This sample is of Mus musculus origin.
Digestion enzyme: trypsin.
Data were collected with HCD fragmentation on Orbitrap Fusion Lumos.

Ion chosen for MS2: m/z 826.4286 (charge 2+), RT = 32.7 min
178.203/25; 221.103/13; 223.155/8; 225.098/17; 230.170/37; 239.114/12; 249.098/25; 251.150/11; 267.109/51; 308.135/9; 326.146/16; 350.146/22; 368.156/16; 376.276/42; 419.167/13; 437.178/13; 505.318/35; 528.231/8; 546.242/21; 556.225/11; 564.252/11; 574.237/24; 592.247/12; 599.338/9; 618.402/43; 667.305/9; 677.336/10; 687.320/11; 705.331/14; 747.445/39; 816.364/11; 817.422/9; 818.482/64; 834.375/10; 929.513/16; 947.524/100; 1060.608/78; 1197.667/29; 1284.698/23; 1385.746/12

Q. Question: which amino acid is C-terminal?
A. Lysine (K).

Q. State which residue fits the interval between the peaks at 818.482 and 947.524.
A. Peak-to-peak difference 129.042; matches glutamate (E), residue mass 129.043.

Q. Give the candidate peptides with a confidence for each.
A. EHTSHLEAELEK[+229.1629]
Confidence: 99%

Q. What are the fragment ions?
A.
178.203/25 n/a; 221.103/13 n/a; 223.155/8 internal-HL-CO; 225.098/17 internal-SH; 230.170/37 whole tag; 239.114/12 a2; 249.098/25 b2-H2O; 251.150/11 internal-HL; 267.109/51 b2; 308.135/9 internal-HTS-H2O; 326.146/16 internal-HTS; 350.146/22 b3-H2O; 368.156/16 b3; 376.276/42 y1; 419.167/13 n/a; 437.178/13 b4-H2O; 505.318/35 y2; 528.231/8 n/a; 546.242/21 n/a; 556.225/11 n/a; 564.252/11 a5; 574.237/24 b5-H2O; 592.247/12 b5; 599.338/9 y8 2+; 618.402/43 y3; 667.305/9 n/a; 677.336/10 a6; 687.320/11 b6-H2O; 705.331/14 b6; 747.445/39 y4; 816.364/11 b7-H2O; 817.422/9 p-H2O 2+; 818.482/64 y5; 834.375/10 b7; 929.513/16 y6-H2O; 947.524/100 y6; 1060.608/78 y7; 1197.667/29 y8; 1284.698/23 y9; 1385.746/12 y10